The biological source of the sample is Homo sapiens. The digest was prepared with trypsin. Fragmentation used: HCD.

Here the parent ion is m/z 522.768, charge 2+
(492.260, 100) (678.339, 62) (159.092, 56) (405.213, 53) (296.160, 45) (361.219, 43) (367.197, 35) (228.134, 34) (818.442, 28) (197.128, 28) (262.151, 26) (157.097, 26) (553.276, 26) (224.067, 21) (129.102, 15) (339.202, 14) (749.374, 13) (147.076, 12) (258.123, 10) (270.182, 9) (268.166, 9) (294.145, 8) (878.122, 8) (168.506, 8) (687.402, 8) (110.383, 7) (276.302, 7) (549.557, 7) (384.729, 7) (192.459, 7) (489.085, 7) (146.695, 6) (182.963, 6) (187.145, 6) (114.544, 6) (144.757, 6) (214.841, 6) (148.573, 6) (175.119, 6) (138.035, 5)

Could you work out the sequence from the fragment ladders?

In neutral form, the 2+ precursor at m/z 522.768 has a mass of 1043.521 Da.

The y ladder begins at 19.018 (water plus a proton) and is read from the C-terminus:
y1 175.119: +156.101 = R
y2 262.151: +87.032 = S
y3 361.219: +99.068 = V
y4 492.260: +131.041 = M
y5 678.339: +186.079 = W
y6 749.374: +71.035 = A
Delta mass, final y ion to intact peptide (MH+): 295.15 = an unread stretch

b series | from N-terminus | start H+ (1.007):
b 296.160: +295.153 = an unread stretch
b 367.197: +71.037 = A
b 553.276: +186.079 = W

The steps fix (295.153 Da)AWMVSR, where a mass stands for residues that they leave open.

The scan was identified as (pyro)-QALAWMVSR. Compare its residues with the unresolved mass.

(pyro)-QAL weighs 295.153, for the gap of 295.153.
The peptide's calculated mass is 1043.522 Da.

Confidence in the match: almost certain, 99%
Annotated peaks:
- 159.092: imm W
- 175.119: y1
- 258.123: AW internal
- 262.151: y2
- 268.166: a3
- 296.160: b3
- 339.202: a4
- 361.219: y3
- 367.197: b4
- 492.260: y4
- 553.276: b5
- 678.339: y5
- 749.374: y6